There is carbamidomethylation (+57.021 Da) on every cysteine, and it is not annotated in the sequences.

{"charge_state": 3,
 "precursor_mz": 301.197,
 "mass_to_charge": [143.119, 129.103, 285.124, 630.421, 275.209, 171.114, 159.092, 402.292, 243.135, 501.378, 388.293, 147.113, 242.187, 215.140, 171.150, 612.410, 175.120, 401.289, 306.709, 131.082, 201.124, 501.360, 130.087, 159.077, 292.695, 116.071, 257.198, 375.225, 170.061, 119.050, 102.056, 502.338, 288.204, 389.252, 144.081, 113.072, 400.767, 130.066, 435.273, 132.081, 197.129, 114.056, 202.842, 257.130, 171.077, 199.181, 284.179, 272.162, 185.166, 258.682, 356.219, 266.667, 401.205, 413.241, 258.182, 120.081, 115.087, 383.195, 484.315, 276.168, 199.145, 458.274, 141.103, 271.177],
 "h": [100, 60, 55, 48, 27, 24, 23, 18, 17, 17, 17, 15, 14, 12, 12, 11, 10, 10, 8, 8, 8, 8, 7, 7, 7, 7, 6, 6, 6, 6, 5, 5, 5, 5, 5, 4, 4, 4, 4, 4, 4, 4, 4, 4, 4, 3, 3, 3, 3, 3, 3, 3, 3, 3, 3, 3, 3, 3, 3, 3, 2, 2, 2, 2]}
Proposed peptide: TGIEIIKK [0.99]
Modified residues: none
Backbone bonds with an ion: 7 of 7
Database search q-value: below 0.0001
Protein match: 60 kDa heat shock protein, mitochondrial (HSPD1, P31081)
Position in protein: 463-470
Species: Bos taurus
Neutral mass: 900.569 Da
Order not shown by the fragments: none
Peak labels: y1 (147.113); y2 (275.209); y3 (388.293); y4 (501.378); y5 (630.421); y7^2 (400.767); b2 (159.077); b3 (272.162); b4 (401.205); y1-18 (129.103); y1-17 (130.087); y2-18 (257.198); y2-17 (258.182); y5-18 (612.410); y5-18^2 (306.709); b4-18 (383.195); a2 (131.082); int(IEI) (356.219); int(GIEI) (413.241); int(EIIK) (484.315); E immonium (102.056)

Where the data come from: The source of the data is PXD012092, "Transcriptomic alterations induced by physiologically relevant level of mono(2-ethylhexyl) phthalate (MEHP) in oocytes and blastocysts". Species of origin: Bos taurus. Experimental condition: material: in vitro matured oocytes (pool of 200). The digestion used trypsin. Mass spectrometer used: Q Exactive.